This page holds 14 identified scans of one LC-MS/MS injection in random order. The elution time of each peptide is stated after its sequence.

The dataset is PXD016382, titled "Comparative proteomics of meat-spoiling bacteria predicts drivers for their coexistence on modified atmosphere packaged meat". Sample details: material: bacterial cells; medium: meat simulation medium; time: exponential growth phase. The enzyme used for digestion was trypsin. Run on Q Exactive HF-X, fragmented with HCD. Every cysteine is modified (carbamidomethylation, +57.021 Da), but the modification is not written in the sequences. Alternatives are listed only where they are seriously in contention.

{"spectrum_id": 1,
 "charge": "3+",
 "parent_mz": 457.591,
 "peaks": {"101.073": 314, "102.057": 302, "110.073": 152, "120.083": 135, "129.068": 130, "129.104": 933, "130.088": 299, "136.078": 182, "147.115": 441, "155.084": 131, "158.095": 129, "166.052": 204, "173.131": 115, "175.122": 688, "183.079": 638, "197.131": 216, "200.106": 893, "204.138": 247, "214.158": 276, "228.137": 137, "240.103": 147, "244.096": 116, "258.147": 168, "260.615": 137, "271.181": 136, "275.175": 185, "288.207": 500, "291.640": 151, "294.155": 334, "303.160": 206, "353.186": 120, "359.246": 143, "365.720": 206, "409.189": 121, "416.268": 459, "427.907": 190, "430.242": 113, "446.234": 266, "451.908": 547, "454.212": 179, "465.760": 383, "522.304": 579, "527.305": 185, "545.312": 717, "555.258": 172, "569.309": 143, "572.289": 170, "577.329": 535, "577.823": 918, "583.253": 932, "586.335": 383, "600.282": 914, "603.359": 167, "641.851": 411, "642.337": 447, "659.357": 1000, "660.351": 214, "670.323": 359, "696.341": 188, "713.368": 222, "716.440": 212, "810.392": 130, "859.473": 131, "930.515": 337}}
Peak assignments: 129.10 = y1-H2O, 577.82 = y10-NH3^2, 200.11 = b2, 183.08 = b2-NH3, 522.30 = y9^2, 577.33 = y10-H2O^2, 147.12 = y1, 641.85 = y11-NH3^2, 465.76 = y8^2, 586.34 = y10^2, 930.52 = y8, 101.07 = imm Q, 102.06 = imm E, 130.09 = y1-NH3, 365.72 = y6^2, 275.18 = y2, 258.15 = y2-NH3, 859.47 = y7, 430.24 = y7^2
Hits:
  AQQLAEIRGEQK, 0.99
Recorded at 29.4 min

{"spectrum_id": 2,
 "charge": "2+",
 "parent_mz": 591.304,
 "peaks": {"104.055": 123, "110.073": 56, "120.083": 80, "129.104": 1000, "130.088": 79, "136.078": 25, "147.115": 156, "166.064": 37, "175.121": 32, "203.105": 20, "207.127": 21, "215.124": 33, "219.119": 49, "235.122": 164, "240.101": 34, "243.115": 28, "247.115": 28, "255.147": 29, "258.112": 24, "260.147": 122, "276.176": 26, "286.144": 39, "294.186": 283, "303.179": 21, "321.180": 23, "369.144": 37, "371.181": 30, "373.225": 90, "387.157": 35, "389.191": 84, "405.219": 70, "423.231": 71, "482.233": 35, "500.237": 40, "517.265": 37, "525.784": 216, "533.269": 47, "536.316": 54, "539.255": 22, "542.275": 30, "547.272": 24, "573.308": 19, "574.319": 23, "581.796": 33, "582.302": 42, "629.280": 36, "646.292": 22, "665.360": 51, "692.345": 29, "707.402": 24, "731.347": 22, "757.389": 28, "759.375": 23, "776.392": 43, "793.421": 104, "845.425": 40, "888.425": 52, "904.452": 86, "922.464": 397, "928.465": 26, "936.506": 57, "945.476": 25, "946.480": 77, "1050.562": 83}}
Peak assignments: 129.10 = y1-H2O, 922.46 = y7, 294.19 = y2, 525.78 = y8^2, 147.12 = y1, 104.06 = imm M, 260.15 = b2, 793.42 = y6, 904.45 = y7-H2O, 389.19 = b3, 1050.56 = y8, 120.08 = imm F, 130.09 = y1-NH3, 423.23 = y3, 405.22 = y3-H2O, 536.32 = y4, 888.43 = b7, 665.36 = y5, 776.39 = y6-NH3, 582.30 = p-H2O^2, 369.14 = EQE-H2O internal, 387.16 = EQE internal, 240.10 = EQ-H2O internal, 371.18 = b3-H2O, 276.18 = y2-H2O, 258.11 = EQ internal, 759.38 = b6, 646.29 = b5
Hits:
  MKEQEIEFK, 0.99
Recorded at 34.9 min

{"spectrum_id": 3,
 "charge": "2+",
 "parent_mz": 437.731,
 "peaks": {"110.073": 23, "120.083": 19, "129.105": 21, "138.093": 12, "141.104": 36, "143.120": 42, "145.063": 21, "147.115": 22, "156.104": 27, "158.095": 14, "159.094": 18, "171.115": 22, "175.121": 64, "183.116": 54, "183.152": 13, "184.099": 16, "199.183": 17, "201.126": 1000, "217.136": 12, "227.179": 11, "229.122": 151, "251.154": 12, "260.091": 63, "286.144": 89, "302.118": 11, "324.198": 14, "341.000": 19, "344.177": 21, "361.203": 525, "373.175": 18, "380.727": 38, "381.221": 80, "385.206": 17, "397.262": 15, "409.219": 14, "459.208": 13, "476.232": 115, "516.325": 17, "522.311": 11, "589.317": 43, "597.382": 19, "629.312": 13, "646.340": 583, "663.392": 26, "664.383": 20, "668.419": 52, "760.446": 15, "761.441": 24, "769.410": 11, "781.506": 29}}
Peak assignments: 201.13 = a2, 646.34 = y5, 361.20 = y2, 229.12 = b2, 476.23 = y3, 286.14 = b3, 381.22 = b4-H2O, 175.12 = y1, 589.32 = y4, 143.12 = LG-CO internal, 171.12 = LG internal, 344.18 = y2-NH3, 159.09 = imm W, 158.10 = y1-NH3, 629.31 = y5-NH3, 459.21 = y3-NH3, 302.12 = DW internal
Hits:
  DLGIDWR, 0.99
Recorded at 50.5 min

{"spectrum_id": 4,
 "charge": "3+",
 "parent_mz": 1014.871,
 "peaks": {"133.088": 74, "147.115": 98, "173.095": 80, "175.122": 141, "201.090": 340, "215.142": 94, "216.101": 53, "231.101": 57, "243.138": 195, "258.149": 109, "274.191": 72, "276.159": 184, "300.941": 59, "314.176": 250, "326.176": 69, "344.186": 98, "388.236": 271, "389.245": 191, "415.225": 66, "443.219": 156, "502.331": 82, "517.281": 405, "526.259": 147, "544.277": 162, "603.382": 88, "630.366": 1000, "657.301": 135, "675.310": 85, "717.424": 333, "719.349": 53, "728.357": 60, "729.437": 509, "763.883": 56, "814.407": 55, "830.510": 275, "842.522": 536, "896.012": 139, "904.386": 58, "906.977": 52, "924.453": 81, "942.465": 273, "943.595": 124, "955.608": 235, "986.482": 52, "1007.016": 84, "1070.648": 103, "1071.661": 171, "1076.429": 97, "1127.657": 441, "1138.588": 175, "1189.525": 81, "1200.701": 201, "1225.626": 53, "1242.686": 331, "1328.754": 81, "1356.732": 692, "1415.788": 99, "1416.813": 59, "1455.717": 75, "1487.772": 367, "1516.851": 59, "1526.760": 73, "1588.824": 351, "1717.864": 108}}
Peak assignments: 717.42 = y6, 830.51 = y7, 942.47 = b8, 1200.70 = y10, 243.14 = b2, 389.25 = y3, 276.16 = y2, 1138.59 = b10, 1071.66 = y9, 943.60 = y8, 258.15 = y2-H2O, 1415.79 = y12, 147.12 = y1, 344.19 = a3, 215.14 = a2, 603.38 = y5, 502.33 = y4, 924.45 = b8-H2O, 1328.75 = y11, 1455.72 = b13, 1526.76 = b14, 326.18 = EPV internal, 728.36 = b13^2, 1516.85 = y13, 763.88 = b14^2, 814.41 = b15^2, 719.35 = b13-H2O^2, 1225.63 = b11, 986.48 = b18^2
Hits:
  ELEDLRGEPVSTEATSQEQLINTLIEK, 0.99
Recorded at 57.4 min

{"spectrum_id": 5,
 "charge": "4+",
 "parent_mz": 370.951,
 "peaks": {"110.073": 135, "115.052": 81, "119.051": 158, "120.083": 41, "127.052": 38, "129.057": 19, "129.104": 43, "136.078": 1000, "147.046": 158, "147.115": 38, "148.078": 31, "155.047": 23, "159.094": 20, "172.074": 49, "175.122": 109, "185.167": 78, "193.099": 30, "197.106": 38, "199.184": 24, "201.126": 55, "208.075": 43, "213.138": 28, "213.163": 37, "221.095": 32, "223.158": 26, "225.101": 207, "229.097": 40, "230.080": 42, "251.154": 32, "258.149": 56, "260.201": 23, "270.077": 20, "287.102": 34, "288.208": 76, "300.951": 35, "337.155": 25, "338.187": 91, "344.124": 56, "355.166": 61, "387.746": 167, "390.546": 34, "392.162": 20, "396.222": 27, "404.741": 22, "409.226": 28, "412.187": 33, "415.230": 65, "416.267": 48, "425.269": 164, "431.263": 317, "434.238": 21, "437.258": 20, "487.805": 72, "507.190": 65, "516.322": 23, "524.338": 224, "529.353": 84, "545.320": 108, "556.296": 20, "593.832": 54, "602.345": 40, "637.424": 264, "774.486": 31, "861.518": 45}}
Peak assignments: 136.08 = imm Y, 431.26 = y7^2, 637.42 = y5, 524.34 = y4, 225.10 = SH internal, 387.75 = y6^2, 425.27 = y3, 110.07 = imm H, 175.12 = y1, 545.32 = y9^2, 338.19 = ISH internal, 115.05 = GG internal, 185.17 = LV-CO internal, 288.21 = y2, 487.81 = y8^2, 507.19 = b5, 344.12 = GGND internal, 201.13 = IS internal, 593.83 = y10-NH3^2, 172.07 = GN internal, 861.52 = y7, 230.08 = ND internal, 229.10 = GGN internal, 602.35 = y10^2, 197.11 = SH-CO internal, 213.16 = LV internal, 287.10 = GND internal, 221.10 = b2, 251.15 = HL internal, 774.49 = y6, 193.10 = a2, 213.14 = y3^2, 223.16 = HL-CO internal, 392.16 = b4, 437.26 = SHLV internal
Hits:
  YGGNDISHLVHLR, 0.99
Recorded at 44.4 min

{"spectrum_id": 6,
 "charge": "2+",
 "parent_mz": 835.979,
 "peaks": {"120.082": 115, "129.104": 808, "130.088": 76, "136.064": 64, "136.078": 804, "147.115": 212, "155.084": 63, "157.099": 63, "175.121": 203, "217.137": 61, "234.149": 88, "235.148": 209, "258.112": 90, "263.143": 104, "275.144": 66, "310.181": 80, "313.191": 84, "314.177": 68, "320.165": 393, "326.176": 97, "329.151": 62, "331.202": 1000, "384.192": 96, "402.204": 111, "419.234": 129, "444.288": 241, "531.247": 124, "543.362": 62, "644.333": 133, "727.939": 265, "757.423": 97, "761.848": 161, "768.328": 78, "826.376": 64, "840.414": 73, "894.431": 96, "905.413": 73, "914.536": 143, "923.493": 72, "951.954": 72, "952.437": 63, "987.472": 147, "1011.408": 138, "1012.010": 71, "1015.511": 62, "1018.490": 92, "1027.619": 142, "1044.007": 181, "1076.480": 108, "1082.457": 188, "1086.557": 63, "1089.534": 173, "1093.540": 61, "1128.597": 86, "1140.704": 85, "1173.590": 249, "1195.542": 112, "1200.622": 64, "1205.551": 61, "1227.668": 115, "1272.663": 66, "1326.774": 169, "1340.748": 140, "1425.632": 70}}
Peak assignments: 331.20 = y3, 129.10 = y1-H2O, 727.94 = y13^2, 444.29 = y4, 147.12 = y1, 1326.77 = y12, 914.54 = y8, 1027.62 = y9, 1340.75 = b12, 644.33 = b6, 531.25 = b5, 1227.67 = b11, 402.20 = b4, 757.42 = b7, 384.19 = b4-H2O, 234.15 = y2, 1128.60 = b10, 1140.70 = y10, 313.19 = y3-H2O, 130.09 = y1-NH3, 314.18 = y3-NH3, 1015.51 = b9, 543.36 = y5
Hits:
  SEKGELIEEIVLPSK, 0.99
Recorded at 51.8 min

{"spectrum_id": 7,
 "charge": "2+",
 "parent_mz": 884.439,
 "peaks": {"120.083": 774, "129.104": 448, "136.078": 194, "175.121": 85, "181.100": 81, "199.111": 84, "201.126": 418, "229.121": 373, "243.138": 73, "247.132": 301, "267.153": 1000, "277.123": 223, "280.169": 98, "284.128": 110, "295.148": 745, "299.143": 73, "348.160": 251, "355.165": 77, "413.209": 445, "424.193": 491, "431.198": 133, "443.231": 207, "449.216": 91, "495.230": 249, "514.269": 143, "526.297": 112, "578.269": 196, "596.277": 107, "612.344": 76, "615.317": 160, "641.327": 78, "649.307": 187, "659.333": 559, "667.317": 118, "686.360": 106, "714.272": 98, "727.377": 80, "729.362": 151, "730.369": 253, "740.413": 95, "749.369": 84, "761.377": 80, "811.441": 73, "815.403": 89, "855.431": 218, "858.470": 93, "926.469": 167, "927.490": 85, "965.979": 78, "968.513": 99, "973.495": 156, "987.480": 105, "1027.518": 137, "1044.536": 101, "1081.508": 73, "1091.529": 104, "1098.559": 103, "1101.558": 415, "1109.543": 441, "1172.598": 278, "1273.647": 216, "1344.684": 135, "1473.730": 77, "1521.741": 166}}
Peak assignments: 267.15 = a2, 120.08 = imm F, 295.15 = b2, 659.33 = y6, 424.19 = b3, 413.21 = PTVD internal, 1109.54 = b11, 201.13 = TV internal, 1101.56 = y11, 229.12 = y2-H2O, 247.13 = y2, 1172.60 = y12, 730.37 = y7, 348.16 = FEA internal, 495.23 = b4, 277.12 = FE internal, 1273.65 = y13, 578.27 = b5-H2O, 649.31 = b6-H2O, 1521.74 = b15, 973.50 = y9, 1027.52 = y10-NH3, 1344.68 = y14, 667.32 = b6, 526.30 = PTVDL internal, 596.28 = b5, 1091.53 = b11-H2O, 1044.54 = y10, 858.47 = y8, 199.11 = PT internal, 181.10 = PT-H2O internal, 761.38 = b15^2, 641.33 = y6-H2O, 1473.73 = y15
Hits:
  FFEATAGADKAPTVDLD, 0.99
Recorded at 50.0 min

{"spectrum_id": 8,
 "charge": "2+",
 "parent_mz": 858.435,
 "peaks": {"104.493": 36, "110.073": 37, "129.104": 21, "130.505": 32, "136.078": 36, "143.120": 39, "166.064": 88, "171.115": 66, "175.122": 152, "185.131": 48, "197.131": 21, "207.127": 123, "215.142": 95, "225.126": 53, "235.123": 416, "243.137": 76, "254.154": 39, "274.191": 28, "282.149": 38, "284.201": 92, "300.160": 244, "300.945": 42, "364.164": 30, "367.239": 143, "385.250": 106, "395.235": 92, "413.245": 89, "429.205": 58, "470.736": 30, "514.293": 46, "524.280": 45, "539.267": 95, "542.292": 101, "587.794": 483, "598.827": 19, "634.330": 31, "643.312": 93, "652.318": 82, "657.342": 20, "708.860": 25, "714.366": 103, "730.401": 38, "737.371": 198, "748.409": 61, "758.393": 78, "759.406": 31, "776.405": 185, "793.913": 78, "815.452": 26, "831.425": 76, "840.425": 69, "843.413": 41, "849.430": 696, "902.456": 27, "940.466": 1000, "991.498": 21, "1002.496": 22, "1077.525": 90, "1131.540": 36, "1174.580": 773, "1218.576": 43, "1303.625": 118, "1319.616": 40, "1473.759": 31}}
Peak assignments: 940.47 = y8, 1174.58 = y10, 849.43 = p-H2O^2, 587.79 = y10^2, 235.12 = PH internal, 300.16 = b3, 737.37 = y13^2, 776.41 = b7, 175.12 = y1, 207.13 = PH-CO internal, 1303.63 = y11, 385.25 = a4, 714.37 = y6, 542.29 = b5, 215.14 = a2, 539.27 = y9^2, 643.31 = y11-H2O^2, 395.24 = b4-H2O, 284.20 = LGL internal, 1077.53 = y9, 413.25 = b4, 652.32 = y11^2, 793.91 = y14^2, 758.39 = b7-H2O, 243.14 = b2, 171.12 = LG internal, 748.41 = a7, 225.13 = b2-H2O, 514.29 = a5, 524.28 = b5-H2O, 843.41 = y7, 143.12 = LG-CO internal, 282.15 = b3-H2O, 110.07 = imm H, 136.08 = imm Y, 470.74 = y8^2, 364.16 = EPH internal, 274.19 = y2, 708.86 = y12^2, 1002.50 = b9, 657.34 = y5
Hits:
  ELGLEPHPEGGYYVR, 0.99
Recorded at 43.1 min

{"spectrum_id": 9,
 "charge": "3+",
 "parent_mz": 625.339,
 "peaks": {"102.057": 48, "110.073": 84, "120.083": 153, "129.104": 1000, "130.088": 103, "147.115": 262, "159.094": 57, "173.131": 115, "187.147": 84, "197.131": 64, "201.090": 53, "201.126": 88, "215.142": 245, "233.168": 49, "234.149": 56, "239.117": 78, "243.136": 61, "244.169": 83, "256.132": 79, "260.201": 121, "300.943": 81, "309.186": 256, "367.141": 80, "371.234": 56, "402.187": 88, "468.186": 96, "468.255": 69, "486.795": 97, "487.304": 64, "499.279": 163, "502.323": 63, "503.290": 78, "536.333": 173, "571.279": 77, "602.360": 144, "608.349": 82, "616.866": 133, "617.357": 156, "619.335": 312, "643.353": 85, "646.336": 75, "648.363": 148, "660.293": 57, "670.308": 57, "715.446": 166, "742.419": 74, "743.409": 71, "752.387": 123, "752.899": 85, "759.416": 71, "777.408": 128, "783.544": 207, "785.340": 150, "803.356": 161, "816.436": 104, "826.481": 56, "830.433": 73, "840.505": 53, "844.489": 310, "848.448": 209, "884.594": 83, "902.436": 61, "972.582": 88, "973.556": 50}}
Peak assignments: 129.10 = y1-H2O, 619.34 = p-H2O^3, 844.49 = y7, 147.12 = y1, 215.14 = a2, 536.33 = y9^2, 715.45 = y6, 803.36 = b7, 785.34 = b7-H2O, 602.36 = y5, 752.39 = y13^2, 260.20 = y2, 816.44 = y14^2, 130.09 = y1-NH3, 486.80 = y8^2, 972.58 = y8, 503.29 = y4, 571.28 = b10-H2O^2, 468.26 = b4-H2O, 243.14 = b2, 670.31 = b6-H2O, 371.23 = b3, 826.48 = y7-H2O, 102.06 = a1
Hits:
  ELKDSDDVKEIVDQIK, 0.99
Recorded at 48.0 min

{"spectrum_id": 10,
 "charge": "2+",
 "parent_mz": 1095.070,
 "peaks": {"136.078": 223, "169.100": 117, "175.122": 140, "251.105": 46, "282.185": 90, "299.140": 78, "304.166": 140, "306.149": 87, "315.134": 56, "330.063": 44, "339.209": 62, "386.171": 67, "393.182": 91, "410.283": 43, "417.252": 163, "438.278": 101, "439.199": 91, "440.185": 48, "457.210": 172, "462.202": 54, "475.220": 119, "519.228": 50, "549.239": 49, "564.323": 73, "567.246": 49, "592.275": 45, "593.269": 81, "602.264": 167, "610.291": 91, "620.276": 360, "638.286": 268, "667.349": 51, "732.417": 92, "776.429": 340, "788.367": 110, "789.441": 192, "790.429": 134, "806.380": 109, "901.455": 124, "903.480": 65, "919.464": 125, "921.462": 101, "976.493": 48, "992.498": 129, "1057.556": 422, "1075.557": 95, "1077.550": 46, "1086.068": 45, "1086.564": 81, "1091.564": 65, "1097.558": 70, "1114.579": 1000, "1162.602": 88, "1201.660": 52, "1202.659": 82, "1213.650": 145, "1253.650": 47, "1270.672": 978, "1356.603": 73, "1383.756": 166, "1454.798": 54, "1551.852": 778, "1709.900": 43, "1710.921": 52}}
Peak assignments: 1114.58 = y11, 1270.67 = y13, 1551.85 = y16, 1057.56 = y10, 620.28 = b7-H2O, 776.43 = y16^2, 638.29 = b7, 136.08 = imm Y, 789.44 = y7, 1383.76 = y14, 417.25 = y3, 1213.65 = y12, 175.12 = y1, 304.17 = y2, 919.46 = b10, 901.46 = b10-H2O, 169.10 = PA internal, 788.37 = b9-H2O, 806.38 = b9, 438.28 = PAIGV internal, 1075.56 = b12, 732.42 = y6, 393.18 = b4, 610.29 = a7, 282.19 = PAI internal, 306.15 = b3, 1086.56 = p-NH3^2, 564.32 = y4, 1097.56 = y11-NH3, 903.48 = y8, 339.21 = PAIG internal, 1454.80 = y15, 462.20 = b5-H2O, 519.23 = b6-H2O, 976.49 = b11, 1253.65 = y13-NH3, 251.11 = YS internal, 1086.07 = p-H2O^2
Hits:
  AAYSSGTPAIGVGPGNGPAFIER, 0.99
Recorded at 51.0 min

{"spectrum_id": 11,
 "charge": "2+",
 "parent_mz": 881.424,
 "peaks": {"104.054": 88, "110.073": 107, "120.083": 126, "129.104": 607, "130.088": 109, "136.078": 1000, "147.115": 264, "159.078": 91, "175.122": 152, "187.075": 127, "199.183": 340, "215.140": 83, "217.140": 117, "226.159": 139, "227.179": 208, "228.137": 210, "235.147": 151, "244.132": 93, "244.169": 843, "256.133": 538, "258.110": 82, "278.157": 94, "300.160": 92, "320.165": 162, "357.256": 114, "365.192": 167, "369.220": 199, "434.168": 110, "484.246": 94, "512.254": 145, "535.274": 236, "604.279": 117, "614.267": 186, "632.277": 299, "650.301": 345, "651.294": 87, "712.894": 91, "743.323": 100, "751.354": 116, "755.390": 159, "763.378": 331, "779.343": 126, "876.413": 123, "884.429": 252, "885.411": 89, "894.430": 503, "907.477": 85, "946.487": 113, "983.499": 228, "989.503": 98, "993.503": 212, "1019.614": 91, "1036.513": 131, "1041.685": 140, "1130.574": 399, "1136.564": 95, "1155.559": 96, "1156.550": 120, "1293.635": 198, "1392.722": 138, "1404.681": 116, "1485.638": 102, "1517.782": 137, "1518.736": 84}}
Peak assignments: 136.08 = imm Y, 129.10 = y1-H2O, 1130.57 = y10, 632.28 = b5, 147.12 = y1, 884.43 = y8, 983.50 = y9, 1293.64 = y11, 614.27 = b5-H2O, 365.19 = y3, 755.39 = y7, 512.25 = y4, 779.34 = b6, 120.08 = imm F, 604.28 = a5, 751.35 = a6, 130.09 = y1-NH3, 278.16 = y2, 244.13 = GSV internal, 104.05 = imm M, 1518.74 = y13-H2O
Hits:
  (pyro)-QNDKYFVEGSVFSMK, 0.99
Looks chimeric with: DAIDTPHTFDDQEYVMIDTAGMR [z=3] - 175.12 = y1, 187.08 = b2, 300.16 = b3, 535.27 = y5, 650.30 = y6, 894.43 = y8, 993.50 = y9, 1485.64 = b13
Recorded at 54.5 min

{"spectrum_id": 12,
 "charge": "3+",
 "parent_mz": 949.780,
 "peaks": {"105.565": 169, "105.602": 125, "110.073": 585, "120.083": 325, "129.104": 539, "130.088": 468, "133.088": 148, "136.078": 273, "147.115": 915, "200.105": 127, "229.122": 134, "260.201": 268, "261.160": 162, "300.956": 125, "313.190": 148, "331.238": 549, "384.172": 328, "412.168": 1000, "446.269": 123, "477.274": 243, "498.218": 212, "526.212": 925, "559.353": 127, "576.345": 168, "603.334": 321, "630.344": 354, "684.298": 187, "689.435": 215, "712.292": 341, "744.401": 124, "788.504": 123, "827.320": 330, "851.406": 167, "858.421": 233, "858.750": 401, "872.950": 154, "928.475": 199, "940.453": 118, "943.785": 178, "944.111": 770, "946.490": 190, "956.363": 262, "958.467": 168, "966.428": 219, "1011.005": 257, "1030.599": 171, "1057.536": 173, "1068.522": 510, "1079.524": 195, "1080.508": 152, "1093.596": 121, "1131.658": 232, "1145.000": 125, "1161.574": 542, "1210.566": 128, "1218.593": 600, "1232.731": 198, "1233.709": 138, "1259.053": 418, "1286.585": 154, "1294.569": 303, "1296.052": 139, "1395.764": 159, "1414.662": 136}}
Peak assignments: 412.17 = b3, 526.21 = b4, 147.12 = y1, 944.11 = p-NH3^3, 1218.59 = y20^2, 110.07 = imm H, 331.24 = y3, 1161.57 = y19^2, 129.10 = y1-H2O, 1068.52 = y18^2, 130.09 = y1-NH3, 1259.05 = b20^2, 630.34 = y11^2, 712.29 = b5, 827.32 = b6, 384.17 = a3, 120.08 = imm F, 1294.57 = b21^2, 136.08 = imm Y, 260.20 = y2, 956.36 = b7, 1011.01 = y17^2, 498.22 = a4, 946.49 = y16^2, 684.30 = a5, 943.79 = p-H2O^3, 872.95 = y15^2, 229.12 = LD internal, 559.35 = y5, 1145.00 = b18^2, 744.40 = y13^2, 446.27 = y4
Hits:
  (pyro)-QYHNWDEFQELDETNRAELDAIK, 0.99
Recorded at 54.9 min

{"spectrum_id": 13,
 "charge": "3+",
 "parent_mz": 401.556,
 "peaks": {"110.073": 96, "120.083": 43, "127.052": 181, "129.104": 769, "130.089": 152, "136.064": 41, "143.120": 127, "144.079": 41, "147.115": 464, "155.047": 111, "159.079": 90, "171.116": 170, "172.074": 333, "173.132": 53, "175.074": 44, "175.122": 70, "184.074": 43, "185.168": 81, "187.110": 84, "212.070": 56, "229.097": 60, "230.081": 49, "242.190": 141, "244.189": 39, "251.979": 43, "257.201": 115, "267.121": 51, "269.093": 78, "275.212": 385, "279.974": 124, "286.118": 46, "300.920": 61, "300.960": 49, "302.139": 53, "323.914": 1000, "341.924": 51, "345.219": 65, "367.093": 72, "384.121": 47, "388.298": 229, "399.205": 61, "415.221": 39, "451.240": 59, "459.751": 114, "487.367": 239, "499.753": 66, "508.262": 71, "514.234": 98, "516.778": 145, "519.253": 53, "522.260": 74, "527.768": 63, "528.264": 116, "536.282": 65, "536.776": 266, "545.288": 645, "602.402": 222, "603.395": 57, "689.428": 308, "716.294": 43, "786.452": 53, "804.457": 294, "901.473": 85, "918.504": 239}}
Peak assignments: 129.10 = y1-H2O, 545.29 = y10^2, 147.12 = y1, 275.21 = y2, 172.07 = GN internal, 689.43 = y6, 804.46 = y7, 536.78 = y10-NH3^2, 487.37 = y4, 918.50 = y8, 388.30 = y3, 602.40 = y5, 171.12 = b2, 130.09 = y1-NH3, 516.78 = y9^2, 242.19 = IK internal, 143.12 = a2, 257.20 = y2-H2O, 459.75 = y8^2, 514.23 = b5, 901.47 = y8-NH3, 508.26 = y9-NH3^2, 345.22 = y6^2, 536.28 = y10-H2O^2, 399.21 = b4, 229.10 = NN internal, 451.24 = y8-NH3^2, 786.45 = y7-H2O, 302.14 = SDV internal, 230.08 = ND internal, 286.12 = GNN internal, 716.29 = b7, 144.08 = GN-CO internal, 244.19 = y4^2
Hits:
  IGNNDSDVIKK, 0.99
Recorded at 26.5 min

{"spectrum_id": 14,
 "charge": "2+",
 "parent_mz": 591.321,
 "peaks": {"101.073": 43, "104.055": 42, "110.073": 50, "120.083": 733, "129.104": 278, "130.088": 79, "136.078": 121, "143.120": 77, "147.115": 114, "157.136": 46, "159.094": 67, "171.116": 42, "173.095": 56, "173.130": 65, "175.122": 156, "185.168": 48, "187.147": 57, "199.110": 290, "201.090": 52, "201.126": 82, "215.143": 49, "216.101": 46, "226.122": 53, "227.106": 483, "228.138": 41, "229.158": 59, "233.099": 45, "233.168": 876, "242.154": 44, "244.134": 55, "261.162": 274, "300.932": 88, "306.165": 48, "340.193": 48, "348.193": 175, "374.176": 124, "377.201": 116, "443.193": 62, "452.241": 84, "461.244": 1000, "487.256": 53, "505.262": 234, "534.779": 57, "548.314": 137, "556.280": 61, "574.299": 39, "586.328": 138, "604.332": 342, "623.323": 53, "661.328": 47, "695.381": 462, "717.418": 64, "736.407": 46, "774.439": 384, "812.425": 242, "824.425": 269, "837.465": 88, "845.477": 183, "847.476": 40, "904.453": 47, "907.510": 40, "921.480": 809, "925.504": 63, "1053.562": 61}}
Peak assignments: 461.24 = y8^2, 233.17 = a2, 921.48 = b8, 120.08 = imm F, 227.11 = PE internal, 695.38 = y6, 199.11 = PE-CO internal, 129.10 = y1-H2O, 261.16 = b2, 824.43 = y7, 348.19 = y3, 548.31 = y5, 374.18 = FPE internal, 147.12 = y1, 452.24 = y8-H2O^2, 201.13 = SI internal, 130.09 = y1-NH3, 173.13 = SI-CO internal, 534.78 = y9^2, 244.13 = y2-NH3, 487.26 = b4, 904.45 = y8-NH3, 661.33 = PEFSIS internal, 574.30 = PEFSI internal
Hits:
  IFPEFSISNK, 0.99
Recorded at 52.5 min